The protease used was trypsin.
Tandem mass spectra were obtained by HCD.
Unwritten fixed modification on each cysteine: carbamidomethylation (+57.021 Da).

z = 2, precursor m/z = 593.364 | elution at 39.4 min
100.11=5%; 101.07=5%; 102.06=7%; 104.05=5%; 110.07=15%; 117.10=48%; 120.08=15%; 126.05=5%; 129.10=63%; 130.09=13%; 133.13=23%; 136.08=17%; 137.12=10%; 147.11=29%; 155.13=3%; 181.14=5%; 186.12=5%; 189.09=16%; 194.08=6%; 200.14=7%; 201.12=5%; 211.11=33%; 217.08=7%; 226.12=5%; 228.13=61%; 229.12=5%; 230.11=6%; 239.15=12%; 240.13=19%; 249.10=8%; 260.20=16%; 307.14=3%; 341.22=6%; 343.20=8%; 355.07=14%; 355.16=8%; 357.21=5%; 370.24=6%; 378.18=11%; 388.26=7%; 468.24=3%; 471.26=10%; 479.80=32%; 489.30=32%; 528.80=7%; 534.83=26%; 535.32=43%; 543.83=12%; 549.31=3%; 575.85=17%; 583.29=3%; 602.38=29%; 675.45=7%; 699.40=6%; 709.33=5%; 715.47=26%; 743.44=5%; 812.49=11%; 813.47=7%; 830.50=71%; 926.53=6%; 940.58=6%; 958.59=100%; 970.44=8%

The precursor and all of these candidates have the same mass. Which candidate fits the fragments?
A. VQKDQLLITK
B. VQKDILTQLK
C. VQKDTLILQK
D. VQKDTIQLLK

B

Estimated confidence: 0.99
Fragment ions:
y_8 958.59
y_7 830.50
y_1-18 129.10
b_2 228.13
y_9-17^2+ 535.32
b_2-17 211.11
y_8^2+ 479.80
y_4 489.30
y_1 147.11
y_5 602.38
y_9-18^2+ 534.83
y_6 715.47
y_2 260.20
y_1-17 130.09
y_9^2+ 543.83
y_7-18 812.49
b_4 471.26
LTQ internal 343.20
y_7-17 813.47
y_3 388.26
a_2 200.14
TQ internal 230.11
y_8-18 940.58
y_3-18 370.24
b_8 926.53
immonium Q 101.07
DI internal 229.12
DI-28 internal 201.12
KDI internal 357.21